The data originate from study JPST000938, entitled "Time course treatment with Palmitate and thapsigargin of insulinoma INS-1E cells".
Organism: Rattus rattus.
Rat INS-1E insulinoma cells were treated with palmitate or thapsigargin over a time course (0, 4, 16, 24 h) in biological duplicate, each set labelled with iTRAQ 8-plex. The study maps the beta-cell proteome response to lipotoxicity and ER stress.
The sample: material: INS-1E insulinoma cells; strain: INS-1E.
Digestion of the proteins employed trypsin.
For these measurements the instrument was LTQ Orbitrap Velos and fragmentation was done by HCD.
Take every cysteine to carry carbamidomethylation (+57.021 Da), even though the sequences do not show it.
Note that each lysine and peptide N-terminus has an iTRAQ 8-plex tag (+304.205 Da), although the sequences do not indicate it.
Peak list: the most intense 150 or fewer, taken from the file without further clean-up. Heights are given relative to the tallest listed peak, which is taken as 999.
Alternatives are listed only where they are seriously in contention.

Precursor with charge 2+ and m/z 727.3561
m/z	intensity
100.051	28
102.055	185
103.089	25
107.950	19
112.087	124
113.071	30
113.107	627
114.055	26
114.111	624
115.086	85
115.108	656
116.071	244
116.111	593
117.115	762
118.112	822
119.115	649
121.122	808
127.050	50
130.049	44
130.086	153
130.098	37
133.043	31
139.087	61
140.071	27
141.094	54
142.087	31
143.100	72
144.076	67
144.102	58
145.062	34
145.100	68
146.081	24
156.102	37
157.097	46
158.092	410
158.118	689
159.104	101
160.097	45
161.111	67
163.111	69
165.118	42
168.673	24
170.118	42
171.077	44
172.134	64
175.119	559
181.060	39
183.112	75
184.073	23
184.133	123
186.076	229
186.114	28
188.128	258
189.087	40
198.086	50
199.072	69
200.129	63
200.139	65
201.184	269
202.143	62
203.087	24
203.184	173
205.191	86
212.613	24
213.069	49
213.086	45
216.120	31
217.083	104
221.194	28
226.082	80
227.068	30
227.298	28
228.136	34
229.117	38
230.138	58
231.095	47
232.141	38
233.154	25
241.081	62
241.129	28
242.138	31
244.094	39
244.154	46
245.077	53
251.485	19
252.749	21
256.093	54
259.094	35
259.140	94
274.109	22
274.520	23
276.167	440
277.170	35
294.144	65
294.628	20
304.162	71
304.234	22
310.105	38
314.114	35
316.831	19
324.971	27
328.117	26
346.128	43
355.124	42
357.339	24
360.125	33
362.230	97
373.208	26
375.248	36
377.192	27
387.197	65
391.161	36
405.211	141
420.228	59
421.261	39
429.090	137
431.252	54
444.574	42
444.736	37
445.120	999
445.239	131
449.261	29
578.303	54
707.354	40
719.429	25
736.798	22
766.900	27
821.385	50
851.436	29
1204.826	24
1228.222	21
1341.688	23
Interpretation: GSEENLDETR
Estimated confidence: 0.99
Runners-up: none
PTMs: only the fixed ones | Chemical formula: C51[13C]7H96N17[15N]O25 | Precursor error: -1.6 ppm | Explained intensity: 52% | Backbone bonds with an ion: 8 of 9 | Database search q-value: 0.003 | Protein match: Alpha-adducin (Add1, Q63028) | Measured neutral mass: 1452.698 Da | Residues whose order the peaks leave open: L6-D7
Matched peaks: imm(E) at 102.055; imm(R-NH3) at 112.087; reporter at 113.107; reporter at 114.111; reporter at 115.108; reporter at 116.111; reporter at 117.115; reporter at 118.112; reporter at 119.115; reporter at 121.122; y1-NH3 at 158.092; y1 at 175.119; y2-NH3 at 259.140; y2 at 276.167; y2 13C at 277.170; int SEE-H2O at 328.117; int SEE at 346.128; b1 at 362.230; y3-H2O at 387.197; y3 at 405.211; a2 at 421.261; b2-H2O at 431.252; b2 at 449.261; b3 at 578.303; b4 at 707.354; b5 at 821.385